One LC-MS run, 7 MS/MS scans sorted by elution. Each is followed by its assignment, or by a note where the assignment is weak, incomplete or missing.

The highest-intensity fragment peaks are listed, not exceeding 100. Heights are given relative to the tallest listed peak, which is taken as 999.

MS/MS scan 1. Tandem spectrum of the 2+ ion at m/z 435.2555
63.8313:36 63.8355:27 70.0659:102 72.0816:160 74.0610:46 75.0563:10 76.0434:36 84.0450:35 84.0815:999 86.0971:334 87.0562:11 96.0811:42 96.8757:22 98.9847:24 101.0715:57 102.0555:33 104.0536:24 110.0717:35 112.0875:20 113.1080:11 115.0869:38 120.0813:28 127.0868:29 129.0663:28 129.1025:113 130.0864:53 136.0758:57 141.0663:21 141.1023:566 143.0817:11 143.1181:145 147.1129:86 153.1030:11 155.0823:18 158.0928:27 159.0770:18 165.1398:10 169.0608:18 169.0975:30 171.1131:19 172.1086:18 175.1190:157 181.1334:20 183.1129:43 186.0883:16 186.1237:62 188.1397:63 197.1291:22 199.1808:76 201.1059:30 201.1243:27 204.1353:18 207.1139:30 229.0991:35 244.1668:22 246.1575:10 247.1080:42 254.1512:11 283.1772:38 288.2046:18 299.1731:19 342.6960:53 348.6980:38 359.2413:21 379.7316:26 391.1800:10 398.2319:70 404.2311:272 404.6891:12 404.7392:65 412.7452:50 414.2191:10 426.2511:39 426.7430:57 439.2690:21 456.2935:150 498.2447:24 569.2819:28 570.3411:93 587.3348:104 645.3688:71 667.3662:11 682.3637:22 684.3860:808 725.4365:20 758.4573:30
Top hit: K(+57.02)PMPALR
Assignment confidence: 60%
Next best: (+57.02)-KPMPALR (30%)
Observed mass: 868.496 Da
Annotation under the best match: y1 175.1190; y2 288.2046; y3 359.2413; y4 456.2935; y5 587.3348; y6 684.3860; y6^2+ 342.6960; b2 283.1772; b3 414.2191; y1-NH3 158.0928; y4-NH3 439.2690; y6-NH3 667.3662; precursor-H2O^2+ 426.2511; precursor-NH3^2+ 426.7430; Imm-P 70.0659; Imm-L/I 86.0971; Imm-M 104.0536; Imm-R-NH3 112.0875

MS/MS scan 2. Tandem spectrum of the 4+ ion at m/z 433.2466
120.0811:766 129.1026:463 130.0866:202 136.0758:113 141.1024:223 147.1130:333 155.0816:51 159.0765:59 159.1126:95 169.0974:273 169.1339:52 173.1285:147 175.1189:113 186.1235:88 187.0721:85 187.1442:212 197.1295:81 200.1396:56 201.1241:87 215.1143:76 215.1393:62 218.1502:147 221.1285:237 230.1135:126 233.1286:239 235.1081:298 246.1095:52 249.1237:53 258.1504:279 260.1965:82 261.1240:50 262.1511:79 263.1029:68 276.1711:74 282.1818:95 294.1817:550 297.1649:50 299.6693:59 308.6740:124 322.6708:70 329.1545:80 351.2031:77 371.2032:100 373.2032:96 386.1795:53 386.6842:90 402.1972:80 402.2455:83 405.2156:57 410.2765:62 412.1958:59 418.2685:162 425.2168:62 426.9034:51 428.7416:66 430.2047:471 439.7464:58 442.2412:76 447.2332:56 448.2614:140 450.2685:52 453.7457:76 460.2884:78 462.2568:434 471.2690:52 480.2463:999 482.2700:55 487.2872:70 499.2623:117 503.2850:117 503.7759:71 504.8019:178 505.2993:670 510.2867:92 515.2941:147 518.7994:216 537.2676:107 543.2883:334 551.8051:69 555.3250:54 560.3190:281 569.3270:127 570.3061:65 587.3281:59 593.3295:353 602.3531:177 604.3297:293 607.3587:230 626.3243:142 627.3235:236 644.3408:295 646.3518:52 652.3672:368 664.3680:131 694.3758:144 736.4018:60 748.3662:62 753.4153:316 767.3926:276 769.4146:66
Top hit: none found
Observed mass: 1728.957 Da

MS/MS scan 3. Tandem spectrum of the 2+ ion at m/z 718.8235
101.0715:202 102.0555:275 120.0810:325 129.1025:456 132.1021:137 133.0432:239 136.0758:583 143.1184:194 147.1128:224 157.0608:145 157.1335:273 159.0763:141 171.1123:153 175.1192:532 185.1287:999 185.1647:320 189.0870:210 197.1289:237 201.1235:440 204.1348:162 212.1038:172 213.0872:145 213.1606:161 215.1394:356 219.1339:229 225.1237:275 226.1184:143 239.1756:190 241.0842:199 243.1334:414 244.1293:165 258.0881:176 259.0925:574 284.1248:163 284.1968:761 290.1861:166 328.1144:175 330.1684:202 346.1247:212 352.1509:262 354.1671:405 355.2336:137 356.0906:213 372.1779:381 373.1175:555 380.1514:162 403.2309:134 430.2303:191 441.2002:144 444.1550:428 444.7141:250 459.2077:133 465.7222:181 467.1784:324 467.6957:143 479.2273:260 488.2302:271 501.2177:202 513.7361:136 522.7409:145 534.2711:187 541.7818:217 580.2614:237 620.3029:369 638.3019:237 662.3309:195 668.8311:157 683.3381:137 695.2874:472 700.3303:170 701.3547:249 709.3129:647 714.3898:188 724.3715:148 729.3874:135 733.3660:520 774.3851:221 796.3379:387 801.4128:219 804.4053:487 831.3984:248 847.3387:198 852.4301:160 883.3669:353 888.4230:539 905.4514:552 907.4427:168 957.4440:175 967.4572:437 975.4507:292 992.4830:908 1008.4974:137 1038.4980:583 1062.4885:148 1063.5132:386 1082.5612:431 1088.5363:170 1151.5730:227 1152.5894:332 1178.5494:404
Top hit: C(+57.02)PDASTAAQMVER with an M+1 precursor
Assignment confidence: 99%
Formula: C56H94N18O22S2
Bonds covered: 11 of 12
Observed mass: 1435.632 Da (M+1 peak)
Stretches of unproven order: V11-E12
Annotation: y1 175.1192; y3 403.2309; y4 534.2711; y5 662.3309; y6 733.3660; y7 804.4053; y8 905.4514; y9 992.4830; y10 1063.5132; y11 1178.5494; y12^2+ 638.3019; b2 258.0881; b3 373.1175; b4 444.1550; y8-NH3 888.4230; y8-NH3^2+ 444.7141; y9-NH3 975.4507; y9-NH3^2+ 488.2302; a1 133.0432; precursor-H2O^2+ 709.3129; int(TAA-H2O) 226.1184; int(TAA) 244.1293; int(PDA) 284.1248; Imm-Q 101.0715; Imm-E 102.0555

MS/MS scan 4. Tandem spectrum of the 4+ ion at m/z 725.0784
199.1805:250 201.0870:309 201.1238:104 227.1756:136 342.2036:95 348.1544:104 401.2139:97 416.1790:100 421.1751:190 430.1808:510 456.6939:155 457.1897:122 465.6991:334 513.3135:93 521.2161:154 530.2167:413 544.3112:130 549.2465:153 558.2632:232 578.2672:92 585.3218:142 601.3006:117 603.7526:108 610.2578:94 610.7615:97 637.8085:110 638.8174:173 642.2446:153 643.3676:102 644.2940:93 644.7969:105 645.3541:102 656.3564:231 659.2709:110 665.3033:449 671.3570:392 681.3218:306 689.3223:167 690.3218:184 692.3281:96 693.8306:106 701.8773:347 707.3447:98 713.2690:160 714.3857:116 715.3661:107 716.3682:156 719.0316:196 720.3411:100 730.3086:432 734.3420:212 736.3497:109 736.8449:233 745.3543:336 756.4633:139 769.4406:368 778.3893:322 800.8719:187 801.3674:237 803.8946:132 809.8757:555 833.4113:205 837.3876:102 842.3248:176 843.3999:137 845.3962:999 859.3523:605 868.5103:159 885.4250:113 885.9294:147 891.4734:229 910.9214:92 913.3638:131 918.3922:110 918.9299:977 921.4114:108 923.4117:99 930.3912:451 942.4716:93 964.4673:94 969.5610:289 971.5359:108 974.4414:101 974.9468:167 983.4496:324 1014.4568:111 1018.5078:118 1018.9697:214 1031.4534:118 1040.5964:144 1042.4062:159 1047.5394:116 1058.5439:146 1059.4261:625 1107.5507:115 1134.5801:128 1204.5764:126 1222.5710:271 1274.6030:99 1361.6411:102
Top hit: QDRDSGAEAEFAEQSSESKEH(+15.99)AGLFR
Assignment confidence: 30%
Observed mass: 2896.284 Da
Annotation: y11^2+ 638.8174; b6 659.2709; b7 730.3086; b8 859.3523; b8^2+ 430.1808; b9 930.3912; b9^2+ 465.6991; b10 1059.4261; b10^2+ 530.2167; b11^2+ 603.7526; y15-H2O^2+ 837.3876; y16-H2O^2+ 910.9214; b6-NH3 642.2446; b8-NH3 842.3248; b8-H2O^2+ 421.1751; b9-NH3 913.3638; b9-H2O^2+ 456.6939; b9-NH3^2+ 457.1897; b10-NH3 1042.4062; b10-H2O^2+ 521.2161; int(AEF) 348.1544; int(AEQS) 416.1790

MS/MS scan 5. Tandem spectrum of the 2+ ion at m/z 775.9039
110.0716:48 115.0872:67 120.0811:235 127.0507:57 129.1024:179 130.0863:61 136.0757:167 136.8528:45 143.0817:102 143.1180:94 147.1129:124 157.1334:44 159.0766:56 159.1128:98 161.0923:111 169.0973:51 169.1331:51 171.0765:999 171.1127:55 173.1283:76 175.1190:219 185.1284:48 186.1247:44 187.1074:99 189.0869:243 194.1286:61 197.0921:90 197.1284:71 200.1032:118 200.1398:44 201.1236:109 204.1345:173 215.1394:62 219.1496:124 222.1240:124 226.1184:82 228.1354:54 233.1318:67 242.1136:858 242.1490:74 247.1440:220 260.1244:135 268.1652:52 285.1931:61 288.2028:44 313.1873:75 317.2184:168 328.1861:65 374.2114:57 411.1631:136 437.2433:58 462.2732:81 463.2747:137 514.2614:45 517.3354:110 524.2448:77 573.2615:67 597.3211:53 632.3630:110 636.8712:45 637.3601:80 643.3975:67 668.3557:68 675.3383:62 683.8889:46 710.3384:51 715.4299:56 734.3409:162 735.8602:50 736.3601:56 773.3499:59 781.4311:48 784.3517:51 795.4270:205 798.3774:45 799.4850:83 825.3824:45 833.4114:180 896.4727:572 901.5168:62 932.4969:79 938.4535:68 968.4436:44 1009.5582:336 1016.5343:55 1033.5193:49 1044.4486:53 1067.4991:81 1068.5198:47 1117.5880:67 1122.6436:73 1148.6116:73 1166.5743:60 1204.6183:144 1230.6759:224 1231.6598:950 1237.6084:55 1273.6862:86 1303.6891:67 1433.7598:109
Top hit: AAGLAVELDGSGSAFGK with an M+1 precursor
Assignment confidence: 90%
Formula: C67H108N18O24
Bonds covered: 9 of 16
Observed mass: 1549.793 Da (M+1 peak)
Stretches of unproven order: D9-F15
Annotation: y1 147.1129; y2 204.1345; y9 825.3824; y10 938.4535; y11 1067.4991; y12 1166.5743; y13 1237.6084; b2 143.0817; b3 200.1032; b4 313.1873; y1-H2O 129.1024; y1-NH3 130.0863; y2-H2O 186.1247; y2-NH3 187.1074; a2 115.0872; a4 285.1931; Imm-F 120.0811

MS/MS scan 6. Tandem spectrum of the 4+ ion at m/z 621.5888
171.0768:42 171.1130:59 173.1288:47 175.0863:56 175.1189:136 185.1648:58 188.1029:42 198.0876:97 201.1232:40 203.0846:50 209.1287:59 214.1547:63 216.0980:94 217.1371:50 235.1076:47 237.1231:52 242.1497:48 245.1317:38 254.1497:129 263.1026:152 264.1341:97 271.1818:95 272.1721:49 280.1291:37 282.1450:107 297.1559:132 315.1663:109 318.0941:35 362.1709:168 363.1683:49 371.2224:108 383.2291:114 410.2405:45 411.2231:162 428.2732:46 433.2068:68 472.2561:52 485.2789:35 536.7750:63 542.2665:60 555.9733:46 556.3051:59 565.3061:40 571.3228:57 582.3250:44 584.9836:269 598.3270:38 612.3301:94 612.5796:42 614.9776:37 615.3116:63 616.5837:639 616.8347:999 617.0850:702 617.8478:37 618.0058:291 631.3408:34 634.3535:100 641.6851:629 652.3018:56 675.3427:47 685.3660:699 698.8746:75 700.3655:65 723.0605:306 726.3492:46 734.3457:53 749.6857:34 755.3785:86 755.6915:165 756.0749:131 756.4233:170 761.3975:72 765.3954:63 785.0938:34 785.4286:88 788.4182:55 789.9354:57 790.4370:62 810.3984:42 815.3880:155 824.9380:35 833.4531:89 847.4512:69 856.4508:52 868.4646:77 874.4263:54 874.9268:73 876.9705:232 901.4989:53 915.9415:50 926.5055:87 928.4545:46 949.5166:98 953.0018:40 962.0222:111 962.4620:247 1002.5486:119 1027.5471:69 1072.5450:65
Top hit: QSVIMAVSSGLGRPEVEAELPRR with an M+2 precursor
Assignment confidence: 99%
Formula: C105H181N33O34S
Bonds covered: 15 of 22
Observed mass: 2482.326 Da (M+2 peak)
Stretches of unproven order: G10-R13, P14-E15, V16-E17, A18-E19, P21-R22
Annotation: y1 175.1189; y3 428.2732; y4^2+ 271.1818; y6^2+ 371.2224; y8^2+ 485.2789; y10^2+ 598.3270; y14^2+ 789.9354; y15^2+ 833.4531; y15^3+ 555.9733; y16^2+ 876.9705; y16^3+ 584.9836; y17^2+ 926.5055; y17^3+ 618.0058; y18^2+ 962.0222; y18^3+ 641.6851; y19^3+ 685.3660; y20^3+ 723.0605; y22^3+ 785.0938; b2 216.0980; b3 315.1663; y15-NH3^2+ 824.9380; y16-NH3^2+ 868.4646; b2-H2O 198.0876; b3-H2O 297.1559; b4-H2O 410.2405; b4-NH3 411.2231; b5-NH3 542.2665; a2 188.1029; precursor-H2O^4+ 616.5837; precursor-NH3^4+ 616.8347; int(AV) 171.1130; int(MA) 203.0846; int(IM-CO) 217.1371; int(IM) 245.1317; y15^3+ isotope 556.3051; precursor-NH3^4+ isotope 617.0850; y22^3+ isotope 785.4286; y14^2+ isotope 790.4370

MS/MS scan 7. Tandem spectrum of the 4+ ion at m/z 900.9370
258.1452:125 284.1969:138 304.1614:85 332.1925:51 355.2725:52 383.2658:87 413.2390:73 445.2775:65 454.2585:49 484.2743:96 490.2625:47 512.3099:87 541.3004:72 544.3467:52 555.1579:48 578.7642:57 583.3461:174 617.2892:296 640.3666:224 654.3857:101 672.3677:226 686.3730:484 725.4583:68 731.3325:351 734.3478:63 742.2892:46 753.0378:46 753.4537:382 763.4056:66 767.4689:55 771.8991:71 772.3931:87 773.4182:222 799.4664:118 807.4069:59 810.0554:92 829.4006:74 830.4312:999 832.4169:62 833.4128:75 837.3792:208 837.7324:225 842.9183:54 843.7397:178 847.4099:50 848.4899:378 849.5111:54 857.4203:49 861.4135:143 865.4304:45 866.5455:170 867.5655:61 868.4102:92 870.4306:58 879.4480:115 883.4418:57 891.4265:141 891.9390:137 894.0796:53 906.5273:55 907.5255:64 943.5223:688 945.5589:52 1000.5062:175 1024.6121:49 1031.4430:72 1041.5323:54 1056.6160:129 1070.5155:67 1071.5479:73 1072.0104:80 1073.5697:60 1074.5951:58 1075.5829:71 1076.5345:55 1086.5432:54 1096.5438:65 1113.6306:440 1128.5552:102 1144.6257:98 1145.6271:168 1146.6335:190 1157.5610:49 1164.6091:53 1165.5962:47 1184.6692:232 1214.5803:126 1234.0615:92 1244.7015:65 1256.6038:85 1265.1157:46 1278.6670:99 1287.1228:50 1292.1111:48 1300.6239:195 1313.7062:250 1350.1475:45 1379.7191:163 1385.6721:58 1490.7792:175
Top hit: YPLSSGDGHLEVATTRPETMLGDTAVAVNPTDER with an M+1 precursor
Assignment confidence: 90%
Formula: C152H243N43O56S
Bonds covered: 13 of 33
Observed mass: 3599.719 Da (M+1 peak)
Stretches of unproven order: Y1-L10, V12-R16, P17-M20, G22-D23, P30-D32, E33-R34
Annotation: y2 304.1614; y5 617.2892; y6 731.3325; y9 1000.5062; y10 1071.5479; y24^2+ 1287.1228; b11^2+ 578.7642; b16^2+ 842.9183; b20^2+ 1072.0104; b21^2+ 1128.5552; b23^2+ 1214.5803; b23^3+ 810.0554; b24^2+ 1265.1157; b24^3+ 843.7397; b25^2+ 1300.6239; b26^2+ 1350.1475; b27^2+ 1385.6721; b24-NH3^2+ 1256.6038; b25-NH3^2+ 1292.1111

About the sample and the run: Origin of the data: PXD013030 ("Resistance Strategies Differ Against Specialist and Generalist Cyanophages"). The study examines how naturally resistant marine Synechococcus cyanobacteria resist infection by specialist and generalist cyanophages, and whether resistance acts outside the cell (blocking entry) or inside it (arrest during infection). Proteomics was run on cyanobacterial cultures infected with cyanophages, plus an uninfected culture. Sample details: organism: Synechococcus; treatment: cyanophage infection. The peptides come from proteins digested with trypsin. Fragmentation by HCD; spectra measured on Q Exactive.